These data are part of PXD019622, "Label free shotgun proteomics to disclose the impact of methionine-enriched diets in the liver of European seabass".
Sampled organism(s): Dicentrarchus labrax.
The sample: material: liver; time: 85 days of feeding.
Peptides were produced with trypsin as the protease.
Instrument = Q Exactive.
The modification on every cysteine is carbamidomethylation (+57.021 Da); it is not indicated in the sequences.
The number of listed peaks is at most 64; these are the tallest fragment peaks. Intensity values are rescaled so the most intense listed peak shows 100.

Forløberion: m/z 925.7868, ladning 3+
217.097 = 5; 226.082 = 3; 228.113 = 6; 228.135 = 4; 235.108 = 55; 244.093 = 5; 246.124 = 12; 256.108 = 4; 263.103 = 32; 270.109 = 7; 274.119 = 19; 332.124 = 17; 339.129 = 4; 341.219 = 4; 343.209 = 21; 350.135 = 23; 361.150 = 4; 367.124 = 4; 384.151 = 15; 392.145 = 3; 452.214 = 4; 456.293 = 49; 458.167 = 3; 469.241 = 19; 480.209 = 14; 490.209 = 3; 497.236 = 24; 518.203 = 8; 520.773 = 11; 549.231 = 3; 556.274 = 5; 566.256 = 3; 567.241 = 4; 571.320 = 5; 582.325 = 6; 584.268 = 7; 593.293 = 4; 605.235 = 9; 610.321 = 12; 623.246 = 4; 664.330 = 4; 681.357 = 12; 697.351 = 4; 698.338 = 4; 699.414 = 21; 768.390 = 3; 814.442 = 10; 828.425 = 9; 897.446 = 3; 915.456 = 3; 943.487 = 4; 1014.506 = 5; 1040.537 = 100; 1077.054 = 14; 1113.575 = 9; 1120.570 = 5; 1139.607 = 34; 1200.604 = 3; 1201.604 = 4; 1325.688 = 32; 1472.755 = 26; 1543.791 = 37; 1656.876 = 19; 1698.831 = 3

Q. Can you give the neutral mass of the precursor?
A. Neutral mass = 3 × (m/z − 1.00728) = 2774.339 Da.

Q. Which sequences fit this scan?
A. DFSWSPGDNIIAFWVPEDKDIPAR [firm, 99%]

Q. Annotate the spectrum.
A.
y3 343.209
y4 456.293
y5 571.320
y6 699.414
y7 814.442
y8 943.487
y9 1040.537
y9^2 520.773
y10 1139.607
y11 1325.688
y12 1472.755
y13 1543.791
y14 1656.876
y19^2 1077.054
y20^2 1120.570
b2 263.103
b3 350.135
b5 623.246
b3-H2O 332.124
b4-H2O 518.203
b5-H2O 605.235
a2 235.108
int NI 228.135
int SW-CO 246.124
int SW-H2O 256.108
int PGD 270.109
int SW 274.119
int NII 341.219
int SWS 361.150
int PGDN 384.151
int PGDNI 497.236
int PGDNII 610.321
int PEDKDI 698.338

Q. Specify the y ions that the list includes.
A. y3, y4, y5, y6, y7, y8, y9, y10, y11, y12, y13, y14, y19 and y20.